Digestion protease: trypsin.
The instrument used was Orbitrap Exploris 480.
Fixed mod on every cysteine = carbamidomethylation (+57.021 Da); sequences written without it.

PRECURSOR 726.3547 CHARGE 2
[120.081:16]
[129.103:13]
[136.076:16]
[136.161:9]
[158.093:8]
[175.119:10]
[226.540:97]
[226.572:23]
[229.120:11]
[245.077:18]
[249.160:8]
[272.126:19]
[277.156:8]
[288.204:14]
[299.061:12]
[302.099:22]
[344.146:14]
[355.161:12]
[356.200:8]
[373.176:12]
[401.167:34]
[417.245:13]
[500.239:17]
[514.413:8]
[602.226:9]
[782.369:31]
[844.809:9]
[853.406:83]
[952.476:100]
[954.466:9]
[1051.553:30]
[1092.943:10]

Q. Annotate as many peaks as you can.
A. 129.103 a2, 136.076 immonium Y, 158.093 y1-NH3, 175.119 y1, 229.120 int EV, 245.077 int DE, 272.126 b3, 288.204 y2, 302.099 int GDE, 344.146 int DEV, 401.167 b4, 417.245 y3, 500.239 b5, 782.369 y6, 853.406 y7, 952.476 y8, 1051.553 y9

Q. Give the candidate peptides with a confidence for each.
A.
* VGDEVVASYDELR, probability 0.99

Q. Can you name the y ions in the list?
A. y1, y2, y3, y6, y7, y8 and y9.